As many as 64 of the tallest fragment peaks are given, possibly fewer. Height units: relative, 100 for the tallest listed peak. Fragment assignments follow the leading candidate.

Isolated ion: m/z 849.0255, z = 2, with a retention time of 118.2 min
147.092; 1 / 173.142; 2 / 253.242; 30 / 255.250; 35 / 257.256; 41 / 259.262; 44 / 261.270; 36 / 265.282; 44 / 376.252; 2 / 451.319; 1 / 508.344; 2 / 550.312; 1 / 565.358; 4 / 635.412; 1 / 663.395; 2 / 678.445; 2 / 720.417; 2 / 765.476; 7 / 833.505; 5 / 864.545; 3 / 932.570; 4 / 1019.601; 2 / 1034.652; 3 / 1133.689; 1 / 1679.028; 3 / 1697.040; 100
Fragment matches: 451.319 y1; 508.344 y2; 565.358 y3; 678.445 y4; 765.476 y5; 864.545 y6; 1034.652 y8; 376.252 b1; 550.312 b3; 663.395 b4; 720.417 b5; 833.505 b6; 932.570 b7; 1019.601 b8; 1697.040 precursor
Assignment: (+304.21)-ASSLGLVSLGGK(+304.21)
ID confidence: high
Modifications: a TMTpro tag on the N-terminus and a TMTpro tag on K12
Error: -0.9 ppm
Backbone bonds with an ion: 10 of 11
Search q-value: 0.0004
Specificity: one end was not made by the enzyme

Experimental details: Taxonomy: Cricetulus griseus. Experimental condition: run type: fraction series; strain: CHO-K1 GS; material: cells; extract: tryptic peptides, high pH reversed-phase fraction; fraction: fraction 4. Protease used: trypsin. MS/MS acquired on timsTOF Pro.